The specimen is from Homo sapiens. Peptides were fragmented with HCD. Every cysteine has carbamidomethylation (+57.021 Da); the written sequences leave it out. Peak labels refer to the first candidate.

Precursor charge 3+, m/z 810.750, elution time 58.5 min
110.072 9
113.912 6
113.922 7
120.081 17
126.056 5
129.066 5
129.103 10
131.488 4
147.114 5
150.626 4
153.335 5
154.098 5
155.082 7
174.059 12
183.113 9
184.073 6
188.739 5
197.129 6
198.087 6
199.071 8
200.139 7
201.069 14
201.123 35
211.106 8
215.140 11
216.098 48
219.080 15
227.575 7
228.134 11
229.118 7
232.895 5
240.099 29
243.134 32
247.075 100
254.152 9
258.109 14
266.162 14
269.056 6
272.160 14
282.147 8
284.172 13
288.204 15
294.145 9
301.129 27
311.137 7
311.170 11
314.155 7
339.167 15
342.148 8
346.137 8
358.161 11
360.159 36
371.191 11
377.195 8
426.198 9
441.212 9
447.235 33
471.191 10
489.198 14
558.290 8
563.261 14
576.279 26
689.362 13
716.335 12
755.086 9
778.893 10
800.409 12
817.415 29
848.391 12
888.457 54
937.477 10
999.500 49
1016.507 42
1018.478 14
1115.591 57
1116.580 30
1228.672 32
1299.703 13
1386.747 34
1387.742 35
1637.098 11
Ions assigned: 147.114 is y1 +K, 284.172 is y2 +H, 447.235 is y3 +Y, 576.279 is y4 +E, 689.362 is y5 +L, 817.415 is y6 +Q, 888.457 is y7 +A, 1016.507 is y8 +Q, 1115.591 is y9 +V, 558.290 is y9 2+, 1228.672 is y10 +L, 1299.703 is y11 +A, 1386.747 is y12 +S, 247.075 is b2 +MD, 360.159 is b3 +I, 489.198 is b4 +E, 716.335 is b6 +QV, 129.103 is y1-H2O, 266.162 is y2-H2O, 800.409 is y6-NH3, 999.500 is y8-NH3, 342.148 is b3-H2O, 471.191 is b4-H2O, 219.080 is a2, 183.113 is int LS-H2O, 198.087 is int SQ-H2O, 200.139 is int QV-CO, 201.123 is int LS, 215.140 is int IE-CO, 216.098 is int SQ, 228.134 is int QV, 229.118 is int DI, 240.099 is int EQ-H2O, 243.134 is int IE, 254.152 is int LSA-H2O, 258.109 is int EQ, 272.160 is int LSA, 301.129 is int YH, 358.161 is int DIE, 371.191 is int IEQ, 110.072 is imm. H, 1387.742 is y12 isotope
Sequence: MDIEQVSQLSALVQAQLEYHK (confident)
Chemical formula: C106H172N28O35S; Cleavages seen: 16 of 20; Protein: Endophilin-A1 (SH3GL2, Q99962); Residues: 207-227; Species: Homo sapiens; Neutral mass: 2429.228 Da